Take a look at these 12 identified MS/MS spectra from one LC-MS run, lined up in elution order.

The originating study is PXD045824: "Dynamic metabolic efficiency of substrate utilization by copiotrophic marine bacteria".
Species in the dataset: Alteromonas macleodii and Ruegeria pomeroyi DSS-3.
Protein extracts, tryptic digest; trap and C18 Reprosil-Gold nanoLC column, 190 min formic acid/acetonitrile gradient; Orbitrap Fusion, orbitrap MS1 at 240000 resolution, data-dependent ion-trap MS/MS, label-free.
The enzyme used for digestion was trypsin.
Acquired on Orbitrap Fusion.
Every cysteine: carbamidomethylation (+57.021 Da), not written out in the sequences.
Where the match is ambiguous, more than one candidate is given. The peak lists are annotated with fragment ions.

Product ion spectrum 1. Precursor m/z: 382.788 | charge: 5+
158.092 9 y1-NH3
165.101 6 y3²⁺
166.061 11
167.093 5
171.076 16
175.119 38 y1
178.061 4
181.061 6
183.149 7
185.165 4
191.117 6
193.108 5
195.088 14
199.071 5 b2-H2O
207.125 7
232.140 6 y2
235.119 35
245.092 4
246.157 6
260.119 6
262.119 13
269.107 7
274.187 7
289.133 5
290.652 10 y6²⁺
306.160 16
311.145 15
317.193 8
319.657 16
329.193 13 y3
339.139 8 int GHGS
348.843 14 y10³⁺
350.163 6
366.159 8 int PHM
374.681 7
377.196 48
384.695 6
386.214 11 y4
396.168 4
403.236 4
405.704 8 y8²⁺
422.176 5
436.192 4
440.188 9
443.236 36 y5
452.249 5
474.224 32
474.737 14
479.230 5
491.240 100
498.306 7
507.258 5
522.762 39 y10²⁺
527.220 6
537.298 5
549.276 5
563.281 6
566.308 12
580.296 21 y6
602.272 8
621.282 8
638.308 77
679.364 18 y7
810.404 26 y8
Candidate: ESTGHGSPLPHMVHGGPGR
Probability correct: 0.99
Modified residues: none | Theoretical neutral mass: 1908.9013 Da | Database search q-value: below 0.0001 | Source protein: Phenylacetic acid degradation protein PaaZ (paaZ, Q5LVG7) | Residues: 463-481

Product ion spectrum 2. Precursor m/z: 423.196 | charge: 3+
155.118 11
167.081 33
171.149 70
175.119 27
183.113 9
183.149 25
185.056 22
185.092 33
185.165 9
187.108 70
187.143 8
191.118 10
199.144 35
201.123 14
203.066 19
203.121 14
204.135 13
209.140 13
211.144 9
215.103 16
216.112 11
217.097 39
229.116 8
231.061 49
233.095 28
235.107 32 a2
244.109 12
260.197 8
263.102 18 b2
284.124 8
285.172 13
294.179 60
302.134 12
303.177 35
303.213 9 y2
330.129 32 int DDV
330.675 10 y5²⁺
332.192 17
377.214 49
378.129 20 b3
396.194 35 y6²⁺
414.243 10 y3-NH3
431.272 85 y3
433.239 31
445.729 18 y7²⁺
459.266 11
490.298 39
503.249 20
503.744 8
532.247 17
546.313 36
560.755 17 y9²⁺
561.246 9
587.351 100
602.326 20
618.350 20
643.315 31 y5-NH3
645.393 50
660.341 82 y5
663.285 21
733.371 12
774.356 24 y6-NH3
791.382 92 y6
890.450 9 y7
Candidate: FDDVMNDQRK
Probability correct: 0.99
Modified residues: none | Theoretical neutral mass: 1266.5663 Da | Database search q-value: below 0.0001 | Source protein: Protein translocase subunit SecA 1 (secA1, Q5LWK0) | Residues: 643-652

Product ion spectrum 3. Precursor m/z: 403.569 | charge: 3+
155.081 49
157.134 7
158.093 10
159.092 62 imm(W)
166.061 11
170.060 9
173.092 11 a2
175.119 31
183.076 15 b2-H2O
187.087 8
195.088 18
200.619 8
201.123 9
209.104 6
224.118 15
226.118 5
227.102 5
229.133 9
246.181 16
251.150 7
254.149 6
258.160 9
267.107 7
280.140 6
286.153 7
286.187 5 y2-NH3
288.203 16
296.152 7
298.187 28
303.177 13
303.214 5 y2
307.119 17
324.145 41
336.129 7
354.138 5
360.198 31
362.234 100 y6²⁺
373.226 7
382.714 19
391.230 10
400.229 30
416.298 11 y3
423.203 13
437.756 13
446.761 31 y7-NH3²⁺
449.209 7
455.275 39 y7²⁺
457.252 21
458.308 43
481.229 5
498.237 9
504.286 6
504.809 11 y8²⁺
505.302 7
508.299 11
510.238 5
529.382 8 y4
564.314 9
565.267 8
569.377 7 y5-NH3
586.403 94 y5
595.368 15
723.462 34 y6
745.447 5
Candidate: EAVWHGLIRK
Probability correct: 0.99
Modified residues: none | Theoretical neutral mass: 1207.6826 Da | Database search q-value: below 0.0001 | Source protein: Adenylyl-sulfate kinase (sat, Q5LV02) | Residues: 269-278

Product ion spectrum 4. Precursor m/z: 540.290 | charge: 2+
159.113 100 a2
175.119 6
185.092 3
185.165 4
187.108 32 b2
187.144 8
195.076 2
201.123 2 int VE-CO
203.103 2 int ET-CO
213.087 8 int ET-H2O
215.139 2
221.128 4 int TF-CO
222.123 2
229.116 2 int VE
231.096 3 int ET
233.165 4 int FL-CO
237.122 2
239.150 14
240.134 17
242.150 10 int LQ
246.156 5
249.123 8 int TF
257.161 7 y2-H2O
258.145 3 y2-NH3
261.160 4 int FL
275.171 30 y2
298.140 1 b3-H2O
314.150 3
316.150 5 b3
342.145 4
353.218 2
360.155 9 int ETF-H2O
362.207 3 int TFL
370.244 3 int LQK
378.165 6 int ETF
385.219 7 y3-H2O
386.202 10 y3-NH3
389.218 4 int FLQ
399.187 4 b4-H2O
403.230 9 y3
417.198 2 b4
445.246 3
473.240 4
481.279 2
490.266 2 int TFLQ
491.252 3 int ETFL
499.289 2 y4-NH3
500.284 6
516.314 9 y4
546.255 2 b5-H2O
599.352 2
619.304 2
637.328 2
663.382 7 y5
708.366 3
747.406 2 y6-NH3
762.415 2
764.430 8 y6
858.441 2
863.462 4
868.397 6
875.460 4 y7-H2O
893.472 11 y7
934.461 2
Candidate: SVETFLQKQ
Probability correct: 0.99
Modified residues: none | Theoretical neutral mass: 1078.5659 Da | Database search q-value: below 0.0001 | Source protein: Lipoprotein (SPO1906, Q5LS63) | Residues: 175-183
Probable second peptide in the scan: TLTYVPIDR, charge 2, m/z 539.30; its peaks: y1 = 175.119 | b2 = 215.139 | y4 = 500.284 | y5 = 599.352 | y6 = 762.415 | y7 = 863.462

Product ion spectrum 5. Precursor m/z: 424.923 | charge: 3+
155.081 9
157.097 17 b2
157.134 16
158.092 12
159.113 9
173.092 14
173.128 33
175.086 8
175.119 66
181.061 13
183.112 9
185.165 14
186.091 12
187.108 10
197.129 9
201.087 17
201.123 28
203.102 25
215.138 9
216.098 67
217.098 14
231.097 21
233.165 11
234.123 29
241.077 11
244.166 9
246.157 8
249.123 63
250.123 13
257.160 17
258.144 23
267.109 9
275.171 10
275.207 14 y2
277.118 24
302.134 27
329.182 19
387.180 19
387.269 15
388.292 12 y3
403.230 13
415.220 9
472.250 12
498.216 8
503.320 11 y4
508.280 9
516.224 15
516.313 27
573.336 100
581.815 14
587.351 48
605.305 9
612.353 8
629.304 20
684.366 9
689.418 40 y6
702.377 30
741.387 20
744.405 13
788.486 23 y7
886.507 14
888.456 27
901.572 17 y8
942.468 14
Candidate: GVSQLVSVDLKK
Probability correct: 0.90
Modified residues: none | Theoretical neutral mass: 1271.7449 Da | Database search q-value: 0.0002 | Source protein: Chromosome partition protein Smc (smc, Q5LNH7) | Residues: 1134-1145

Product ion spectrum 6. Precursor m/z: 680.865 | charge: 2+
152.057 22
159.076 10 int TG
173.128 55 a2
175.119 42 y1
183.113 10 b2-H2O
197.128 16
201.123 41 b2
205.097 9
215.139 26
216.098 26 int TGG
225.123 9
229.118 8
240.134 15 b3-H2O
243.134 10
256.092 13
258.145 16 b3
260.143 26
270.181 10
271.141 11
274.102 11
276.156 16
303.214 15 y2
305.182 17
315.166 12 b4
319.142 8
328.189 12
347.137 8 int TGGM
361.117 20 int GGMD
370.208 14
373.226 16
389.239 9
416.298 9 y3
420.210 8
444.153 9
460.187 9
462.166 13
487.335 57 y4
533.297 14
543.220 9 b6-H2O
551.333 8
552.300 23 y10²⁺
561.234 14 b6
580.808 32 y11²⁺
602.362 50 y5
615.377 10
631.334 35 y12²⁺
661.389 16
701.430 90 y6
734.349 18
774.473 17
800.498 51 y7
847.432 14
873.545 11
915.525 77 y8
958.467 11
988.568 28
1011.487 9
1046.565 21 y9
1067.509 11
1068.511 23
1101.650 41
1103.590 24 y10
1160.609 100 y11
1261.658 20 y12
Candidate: VTGGMDVVDAIKR
Probability correct: 0.99
Modified residues: none | Theoretical neutral mass: 1359.7180 Da | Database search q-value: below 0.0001 | Source protein: Peptidyl-prolyl cis-trans isomerase (SPO2233, Q5LR96) | Residues: 147-159

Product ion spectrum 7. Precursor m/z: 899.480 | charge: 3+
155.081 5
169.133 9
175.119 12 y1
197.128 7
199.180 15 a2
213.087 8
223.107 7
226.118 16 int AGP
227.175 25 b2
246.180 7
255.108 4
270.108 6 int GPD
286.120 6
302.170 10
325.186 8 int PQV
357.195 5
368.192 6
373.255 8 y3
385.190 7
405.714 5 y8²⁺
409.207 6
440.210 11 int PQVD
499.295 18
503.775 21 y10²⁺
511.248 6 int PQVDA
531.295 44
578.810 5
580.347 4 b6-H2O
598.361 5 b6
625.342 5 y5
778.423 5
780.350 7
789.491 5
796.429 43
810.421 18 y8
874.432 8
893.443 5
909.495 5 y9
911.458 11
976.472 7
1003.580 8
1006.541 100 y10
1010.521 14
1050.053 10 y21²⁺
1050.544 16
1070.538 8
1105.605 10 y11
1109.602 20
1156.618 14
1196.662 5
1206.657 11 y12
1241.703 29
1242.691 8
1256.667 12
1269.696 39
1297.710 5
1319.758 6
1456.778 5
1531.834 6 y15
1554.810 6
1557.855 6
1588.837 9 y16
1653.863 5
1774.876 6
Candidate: ILVNGTPQVDAGPDLTVPVGGAHDVVR
Probability correct: 0.99
Modified residues: none | Theoretical neutral mass: 2695.4293 Da | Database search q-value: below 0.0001 | Source protein: PKD domain protein (SPO0571, Q5LVX4) | Residues: 1527-1553
Probable second peptide in the scan: KITSLFVVDPAEPGVAR, charge 2, m/z 900.00; its peaks: y5 = 499.295 | b7 = 789.491 | y8 = 796.429 | y9 = 911.458 | b9 = 1003.580 | y10 = 1010.521 | y12 = 1256.667 | y14 = 1456.778

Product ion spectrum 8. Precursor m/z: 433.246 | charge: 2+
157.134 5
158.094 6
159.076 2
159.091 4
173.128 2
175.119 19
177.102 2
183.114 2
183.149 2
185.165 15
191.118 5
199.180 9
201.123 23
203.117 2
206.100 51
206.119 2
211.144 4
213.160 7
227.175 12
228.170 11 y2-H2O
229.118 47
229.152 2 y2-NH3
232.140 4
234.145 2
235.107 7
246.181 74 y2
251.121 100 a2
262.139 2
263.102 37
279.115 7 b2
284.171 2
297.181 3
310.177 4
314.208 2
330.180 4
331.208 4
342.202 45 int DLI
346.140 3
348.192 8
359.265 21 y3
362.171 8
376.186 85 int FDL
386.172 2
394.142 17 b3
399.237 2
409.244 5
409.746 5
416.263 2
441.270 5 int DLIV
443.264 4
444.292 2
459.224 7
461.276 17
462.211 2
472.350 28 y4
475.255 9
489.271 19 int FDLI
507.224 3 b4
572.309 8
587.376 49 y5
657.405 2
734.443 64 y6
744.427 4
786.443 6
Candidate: MFDLIVK
Probability correct: 0.99
Modified residues: none | Theoretical neutral mass: 864.4779 Da | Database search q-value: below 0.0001 | Source protein: Cytosine deaminase, putative (SPO2806, Q5LPP2) | Residues: 1-7

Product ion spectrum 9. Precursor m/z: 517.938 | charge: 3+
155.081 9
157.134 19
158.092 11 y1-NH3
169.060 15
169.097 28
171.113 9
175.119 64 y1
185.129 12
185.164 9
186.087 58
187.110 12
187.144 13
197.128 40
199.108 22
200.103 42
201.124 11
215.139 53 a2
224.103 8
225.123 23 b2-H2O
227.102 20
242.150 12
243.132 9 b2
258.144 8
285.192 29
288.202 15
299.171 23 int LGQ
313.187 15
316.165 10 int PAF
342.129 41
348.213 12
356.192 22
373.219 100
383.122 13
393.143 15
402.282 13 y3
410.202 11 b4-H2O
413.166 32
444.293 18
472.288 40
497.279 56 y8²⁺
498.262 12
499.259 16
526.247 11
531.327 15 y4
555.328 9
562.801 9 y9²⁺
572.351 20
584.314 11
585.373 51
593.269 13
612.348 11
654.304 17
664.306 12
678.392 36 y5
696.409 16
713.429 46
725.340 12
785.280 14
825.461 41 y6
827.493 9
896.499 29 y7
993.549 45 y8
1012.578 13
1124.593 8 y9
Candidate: ELGQMPAFFEVKR
Probability correct: 0.99
Modified residues: none | Theoretical neutral mass: 1550.7915 Da | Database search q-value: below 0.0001 | Source protein: Citramalate synthase (SPO2130, Q5LRJ7) | Residues: 393-405
Probable second peptide in the scan: AAGLPEDAIQLVPTR, charge 3, m/z 517.62; its peaks: b3 = 200.103 | b4 = 313.187 | y3 = 373.219 | y4 = 472.288 | y5 = 585.373 | b7 = 654.304 | y6 = 713.429 | y9 = 1012.578

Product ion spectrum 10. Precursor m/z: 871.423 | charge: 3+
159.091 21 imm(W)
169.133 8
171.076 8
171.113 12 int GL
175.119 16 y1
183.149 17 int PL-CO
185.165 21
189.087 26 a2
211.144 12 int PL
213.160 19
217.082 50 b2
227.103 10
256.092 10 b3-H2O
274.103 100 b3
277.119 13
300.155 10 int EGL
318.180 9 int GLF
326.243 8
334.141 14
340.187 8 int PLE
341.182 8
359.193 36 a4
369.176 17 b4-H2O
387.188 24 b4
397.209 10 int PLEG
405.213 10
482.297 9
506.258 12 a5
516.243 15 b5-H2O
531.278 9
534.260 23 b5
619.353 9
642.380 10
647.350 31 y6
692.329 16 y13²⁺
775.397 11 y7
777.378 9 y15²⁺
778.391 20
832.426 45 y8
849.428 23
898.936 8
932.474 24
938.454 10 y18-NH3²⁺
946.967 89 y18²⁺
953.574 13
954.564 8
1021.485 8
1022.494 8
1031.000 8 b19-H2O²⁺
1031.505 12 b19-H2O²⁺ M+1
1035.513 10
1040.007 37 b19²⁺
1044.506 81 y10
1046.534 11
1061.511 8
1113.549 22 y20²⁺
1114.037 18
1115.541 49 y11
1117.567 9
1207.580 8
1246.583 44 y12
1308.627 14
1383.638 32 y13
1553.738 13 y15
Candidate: SEGLFWPLEGLHMAPDGQIGTSNR
Probability correct: 0.99
Modified residues: none | Theoretical neutral mass: 2611.2489 Da | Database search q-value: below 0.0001 | Source protein: Thiamine diphosphokinase (SPO1321, Q5LTU1) | Residues: 164-187

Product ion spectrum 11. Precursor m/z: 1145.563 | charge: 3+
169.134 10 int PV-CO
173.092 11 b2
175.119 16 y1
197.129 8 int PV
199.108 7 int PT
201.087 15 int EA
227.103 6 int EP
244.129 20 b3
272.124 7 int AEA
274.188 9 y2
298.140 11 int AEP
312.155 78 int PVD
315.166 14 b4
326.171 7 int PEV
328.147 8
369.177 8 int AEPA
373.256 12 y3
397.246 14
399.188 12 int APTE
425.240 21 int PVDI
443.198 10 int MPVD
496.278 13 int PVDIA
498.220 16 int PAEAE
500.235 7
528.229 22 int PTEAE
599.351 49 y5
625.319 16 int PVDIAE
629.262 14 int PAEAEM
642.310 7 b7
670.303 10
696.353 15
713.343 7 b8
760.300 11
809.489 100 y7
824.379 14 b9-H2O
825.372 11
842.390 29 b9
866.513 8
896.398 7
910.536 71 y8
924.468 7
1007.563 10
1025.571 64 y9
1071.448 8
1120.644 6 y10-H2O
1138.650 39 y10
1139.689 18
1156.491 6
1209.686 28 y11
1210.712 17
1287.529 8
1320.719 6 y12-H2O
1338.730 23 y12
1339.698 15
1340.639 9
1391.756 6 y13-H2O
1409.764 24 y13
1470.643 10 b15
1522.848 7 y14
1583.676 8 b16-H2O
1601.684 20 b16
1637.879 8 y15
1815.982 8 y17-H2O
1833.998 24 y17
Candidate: TAAAPTEAEPAEAEMMPVDIAEALDTPLPEVVR
Probability correct: 0.99
Modified residues: none | Theoretical neutral mass: 3433.6633 Da | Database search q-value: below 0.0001 | Source protein: DNA-binding protein HU, putative (SPO2612, Q5LQ84) | Residues: 29-61

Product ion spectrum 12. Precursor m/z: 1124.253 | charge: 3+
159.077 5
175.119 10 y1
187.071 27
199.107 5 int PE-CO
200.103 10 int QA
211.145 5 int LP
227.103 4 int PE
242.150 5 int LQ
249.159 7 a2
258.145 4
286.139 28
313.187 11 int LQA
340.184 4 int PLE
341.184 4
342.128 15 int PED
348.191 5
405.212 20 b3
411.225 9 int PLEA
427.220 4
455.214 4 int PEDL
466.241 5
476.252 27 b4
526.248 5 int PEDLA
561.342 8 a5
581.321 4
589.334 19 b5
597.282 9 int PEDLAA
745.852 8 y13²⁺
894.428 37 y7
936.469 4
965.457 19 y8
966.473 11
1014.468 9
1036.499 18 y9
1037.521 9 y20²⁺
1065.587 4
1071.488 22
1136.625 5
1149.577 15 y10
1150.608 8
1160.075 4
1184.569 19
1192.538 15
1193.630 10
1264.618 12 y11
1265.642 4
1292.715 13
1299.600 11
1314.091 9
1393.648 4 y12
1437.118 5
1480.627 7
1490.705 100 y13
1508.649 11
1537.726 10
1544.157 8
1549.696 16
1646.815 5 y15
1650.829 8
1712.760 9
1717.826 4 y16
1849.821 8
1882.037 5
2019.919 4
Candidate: YLQALPLEAVAKDVAAAGVPEDLAAPFWSMAR
Probability correct: 0.90
Modified residues: none | Theoretical neutral mass: 3369.7431 Da | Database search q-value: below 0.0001 | Source protein: Glutamate--tRNA ligase 1 (gltX1, Q5LWB2) | Residues: 314-345
Probable second peptide in the scan: DAVAGSNMNEGGSYGIHYSYDLGGGASFEAGYR, charge 3, m/z 1124.82; its peaks: b2 = 187.071 | b3 = 286.139 | y4 = 466.241 | y10 = 1014.468 | y11 = 1071.488 | y12 = 1184.569 | y13 = 1299.600 | y15 = 1549.696 | y16 = 1712.760 | y19 = 2019.919